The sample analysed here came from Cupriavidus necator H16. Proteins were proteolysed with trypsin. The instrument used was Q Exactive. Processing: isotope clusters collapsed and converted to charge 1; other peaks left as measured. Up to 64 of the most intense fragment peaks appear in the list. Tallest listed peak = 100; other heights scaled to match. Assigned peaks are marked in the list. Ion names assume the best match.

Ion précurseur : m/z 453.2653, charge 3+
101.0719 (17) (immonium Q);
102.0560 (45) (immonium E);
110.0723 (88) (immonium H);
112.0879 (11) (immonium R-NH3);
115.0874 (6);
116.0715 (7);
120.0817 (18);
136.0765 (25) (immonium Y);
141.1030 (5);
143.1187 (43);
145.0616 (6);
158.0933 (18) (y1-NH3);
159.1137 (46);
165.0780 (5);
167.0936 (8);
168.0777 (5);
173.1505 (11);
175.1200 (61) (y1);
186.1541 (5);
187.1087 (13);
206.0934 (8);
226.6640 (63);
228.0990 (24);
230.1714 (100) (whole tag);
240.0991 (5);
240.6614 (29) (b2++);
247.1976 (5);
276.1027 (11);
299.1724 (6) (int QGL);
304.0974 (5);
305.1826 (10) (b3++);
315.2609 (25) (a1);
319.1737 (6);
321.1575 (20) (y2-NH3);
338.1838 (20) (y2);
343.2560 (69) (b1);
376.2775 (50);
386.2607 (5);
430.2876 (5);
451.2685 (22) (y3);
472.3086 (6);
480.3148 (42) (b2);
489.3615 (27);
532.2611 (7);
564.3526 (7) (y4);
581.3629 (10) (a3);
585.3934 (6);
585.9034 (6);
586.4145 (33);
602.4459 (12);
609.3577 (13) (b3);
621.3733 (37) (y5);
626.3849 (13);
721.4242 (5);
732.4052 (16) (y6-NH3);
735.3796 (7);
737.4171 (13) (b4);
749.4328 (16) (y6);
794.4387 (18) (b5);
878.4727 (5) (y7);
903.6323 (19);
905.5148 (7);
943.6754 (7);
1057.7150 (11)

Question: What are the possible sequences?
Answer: (+229.16)-LHEQGLIYR [99%]

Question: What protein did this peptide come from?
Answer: Valine--tRNA ligase (valS, Q0K841), residues 166 to 174.